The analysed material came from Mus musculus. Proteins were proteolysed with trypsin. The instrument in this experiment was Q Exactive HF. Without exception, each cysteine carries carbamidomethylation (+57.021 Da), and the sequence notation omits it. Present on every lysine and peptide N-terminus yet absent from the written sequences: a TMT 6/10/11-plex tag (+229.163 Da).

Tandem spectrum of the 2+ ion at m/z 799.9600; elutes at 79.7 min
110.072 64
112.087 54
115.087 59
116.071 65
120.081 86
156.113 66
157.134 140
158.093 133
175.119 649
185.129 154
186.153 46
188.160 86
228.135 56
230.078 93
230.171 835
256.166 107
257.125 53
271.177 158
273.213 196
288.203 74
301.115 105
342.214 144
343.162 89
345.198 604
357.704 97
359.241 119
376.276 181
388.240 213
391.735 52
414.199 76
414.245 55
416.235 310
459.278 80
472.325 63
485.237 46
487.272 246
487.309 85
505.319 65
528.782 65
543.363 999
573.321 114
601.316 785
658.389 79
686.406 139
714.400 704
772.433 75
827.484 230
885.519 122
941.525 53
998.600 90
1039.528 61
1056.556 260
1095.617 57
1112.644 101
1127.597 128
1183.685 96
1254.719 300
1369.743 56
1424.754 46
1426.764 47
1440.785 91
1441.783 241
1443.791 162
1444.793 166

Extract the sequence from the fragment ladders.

The precursor at m/z 799.9600, charge 2+, has a neutral mass of 1597.905 Da.

The y ladder begins at 19.018 (water plus a proton) and is read from the C-terminus:
y1 175.119: +156.101 = R
y2 288.203: +113.084 = L/I
y3 359.241: +71.038 = A
y4 472.325: +113.084 = L/I
y5 543.363: +71.038 = A
y6 658.389: +115.026 = D
y7 772.433: +114.044 = N
y8 885.519: +113.086 = L/I
y9 998.600: +113.081 = L/I
y10 1112.644: +114.044 = N
y11 1183.685: +71.041 = A
y12 1254.719: +71.034 = A
Spacing between the final y ion and MH+: 344.19 = D with the terminal +229.16

The b series goes from the N-terminus, and its starting value is a proton (1.007):
b1 345.198: +344.191 = D with the terminal +229.16
b2 416.235: +71.037 = A
b3 487.272: +71.037 = A
b4 601.316: +114.044 = N
b5 714.400: +113.084 = L/I
b6 827.484: +113.084 = L/I
b7 941.525: +114.041 = N
b8 1056.556: +115.031 = D
b9 1127.597: +71.041 = A

Sequence matched: DAANLLNDALAIR (theoretical mass 1597.899 Da). The ladders do not distinguish L from I.

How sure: almost certain, 99%
Ion assignments:
175.119	y1
288.203	y2
359.241	y3
472.325	y4
543.363	y5
658.389	y6
772.433	y7
885.519	y8
998.600	y9
1112.644	y10
1183.685	y11
1254.719	y12
345.198	b1
416.235	b2
487.272	b3
601.316	b4
714.400	b5
827.484	b6
941.525	b7
1056.556	b8
1127.597	b9
158.093	y1-NH3
271.177	y2-NH3
342.214	y3-NH3
1095.617	y10-NH3
1039.528	b8-NH3
388.240	a2
459.278	a3
573.321	a4
686.406	a5
157.134	internal AL-CO
185.129	internal AL
228.135	internal NL
230.078	internal ND
256.166	internal ALA
257.125	internal AAN
301.115	internal NDA
343.162	internal LND
414.199	internal LNDA
112.087	immonium R-NH3
230.171	cleaved tag